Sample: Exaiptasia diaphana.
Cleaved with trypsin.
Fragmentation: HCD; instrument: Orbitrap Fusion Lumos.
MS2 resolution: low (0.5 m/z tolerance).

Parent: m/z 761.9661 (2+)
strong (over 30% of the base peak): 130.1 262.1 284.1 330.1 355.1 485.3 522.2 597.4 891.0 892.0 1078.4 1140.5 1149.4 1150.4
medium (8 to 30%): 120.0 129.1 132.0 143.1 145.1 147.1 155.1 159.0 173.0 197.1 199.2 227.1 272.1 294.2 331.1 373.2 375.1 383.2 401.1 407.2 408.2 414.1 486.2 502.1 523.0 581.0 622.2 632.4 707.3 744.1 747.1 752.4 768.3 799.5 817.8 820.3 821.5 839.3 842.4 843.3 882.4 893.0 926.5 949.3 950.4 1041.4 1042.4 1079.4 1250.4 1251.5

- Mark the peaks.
  m/z 147.1: y1 +K
m/z 485.3: y4 +PQL
m/z 768.3: y7 +VAL
m/z 1041.4: y10 +GTD
m/z 1140.5: y11 +V
m/z 227.1: b2 +LL
m/z 284.1: b3 +G
m/z 383.2: b4 +V
m/z 129.1: y1-H2O
m/z 622.2: b7-H2O
m/z 199.2: a2
m/z 355.1: a4
m/z 486.2: y4 M+1
m/z 1042.4: y10 M+1

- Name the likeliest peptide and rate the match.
  LLGVVGTDVALPQLK
Confidence in the match: secure

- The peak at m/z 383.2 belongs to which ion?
  The peak at m/z 383.2 is b4: the first 4 residues (LLGV), charge 1+.

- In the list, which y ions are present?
  y1, y4, y7, y10 and y11.